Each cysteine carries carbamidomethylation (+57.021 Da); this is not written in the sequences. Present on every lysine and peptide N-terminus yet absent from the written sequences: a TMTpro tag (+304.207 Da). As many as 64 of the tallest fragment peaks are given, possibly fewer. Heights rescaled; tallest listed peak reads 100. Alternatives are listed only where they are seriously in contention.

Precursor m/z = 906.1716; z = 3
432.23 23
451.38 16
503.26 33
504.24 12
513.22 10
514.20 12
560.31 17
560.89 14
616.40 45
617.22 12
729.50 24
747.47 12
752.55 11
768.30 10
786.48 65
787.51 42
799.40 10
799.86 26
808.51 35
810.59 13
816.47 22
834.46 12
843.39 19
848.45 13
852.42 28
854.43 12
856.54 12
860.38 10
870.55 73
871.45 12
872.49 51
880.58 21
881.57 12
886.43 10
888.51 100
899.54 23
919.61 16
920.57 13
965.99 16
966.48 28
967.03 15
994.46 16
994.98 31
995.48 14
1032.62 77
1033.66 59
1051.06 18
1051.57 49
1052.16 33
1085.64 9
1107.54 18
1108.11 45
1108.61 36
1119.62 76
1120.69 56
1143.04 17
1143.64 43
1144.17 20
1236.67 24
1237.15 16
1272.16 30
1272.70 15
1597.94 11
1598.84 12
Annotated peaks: y4+ (432.23) | y5+ (503.26) | y6+ (616.40) | y8+ (786.48) | y9+ (899.54) | y11+ (1085.64) | y16+ (1597.94) | y16++ (799.86) | y17++ (843.39) | b4+ (747.47) | b5+ (848.45) | b6+ (919.61) | b7+ (1032.62) | b8+ (1119.62) | b13++ (816.47) | b16++ (965.99) | b17++ (994.98) | b18++ (1051.57) | b19++ (1108.11) | b20++ (1143.64) | b22++ (1236.67) | b23++ (1272.16) | y7+ or b4-H2O+ (729.50) | y5+ 13C (504.24) | y6+ 13C (617.22) | y8+ 13C (787.51) | b7+ 13C (1033.66) | b8+ 13C (1120.69) | y16+ 13C (1598.84)
Ranked matches: {"IDTLTALSPAQSESVLGLLADAAR": 0.99}
Modifications: only the fixed ones | Formula: C112[13C]7H203N29[15N]2O40 | Precursor error: -1.8 ppm | Matched intensity: 55% | Cleavages seen: 14 of 23 | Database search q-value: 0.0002 | From protein: Mycothiol acetyltransferase (mshD, A0A291QAJ3) | Species: Streptomyces formicae | Measured neutral mass: 2715.493 Da | Order not fixed by the main ion series: I1-L4, P9-E13, S14-V15, D21-A22

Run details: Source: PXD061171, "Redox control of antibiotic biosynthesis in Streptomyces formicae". The sample under study is from Streptomyces formicae. Sample details: material: whole-cell biomass; medium: SFM agar; time: 5 days growth. Digestion enzyme: trypsin. Fragmentation was carried out by CID, with Orbitrap Eclipse as the instrument. Fragment tolerance: 0.5 m/z.